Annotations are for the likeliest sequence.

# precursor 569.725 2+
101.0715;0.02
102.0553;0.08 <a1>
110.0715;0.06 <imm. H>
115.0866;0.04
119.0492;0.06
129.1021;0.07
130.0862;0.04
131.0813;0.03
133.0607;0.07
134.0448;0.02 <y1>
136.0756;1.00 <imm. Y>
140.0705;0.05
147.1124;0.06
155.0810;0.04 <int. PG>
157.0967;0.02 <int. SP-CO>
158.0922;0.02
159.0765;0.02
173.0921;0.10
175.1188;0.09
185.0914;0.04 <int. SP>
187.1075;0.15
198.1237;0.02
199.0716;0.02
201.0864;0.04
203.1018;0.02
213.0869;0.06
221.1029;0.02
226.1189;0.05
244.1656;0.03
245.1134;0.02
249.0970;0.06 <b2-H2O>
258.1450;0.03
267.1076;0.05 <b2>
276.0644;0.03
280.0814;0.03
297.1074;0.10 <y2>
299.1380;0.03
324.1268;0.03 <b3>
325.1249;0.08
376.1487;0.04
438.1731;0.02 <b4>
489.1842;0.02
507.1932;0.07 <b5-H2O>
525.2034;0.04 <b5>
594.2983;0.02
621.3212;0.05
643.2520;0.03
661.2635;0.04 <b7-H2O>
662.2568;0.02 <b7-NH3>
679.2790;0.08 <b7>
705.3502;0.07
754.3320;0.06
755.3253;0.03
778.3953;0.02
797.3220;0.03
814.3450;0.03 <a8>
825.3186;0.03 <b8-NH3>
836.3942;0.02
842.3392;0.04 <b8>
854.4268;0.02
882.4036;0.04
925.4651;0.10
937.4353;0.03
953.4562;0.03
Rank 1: EHGNSPGYYD 99%
Modified residues: none; Molecular formula: C49H63N13O19; Calculated mass: 1137.4363 Da; Intensity explained: 49%; Cleavages seen: 7 of 9; Organism: Arabidopsis thaliana; Peptide ends: one end was not made by the enzyme; Order not fixed by the main ion series: E1-H2, P6-G7

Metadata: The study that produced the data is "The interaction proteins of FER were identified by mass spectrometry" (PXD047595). Taxonomy: Arabidopsis thaliana. The digest was prepared with trypsin. The spectra come from Q Exactive Plus, and fragmentation was by HCD.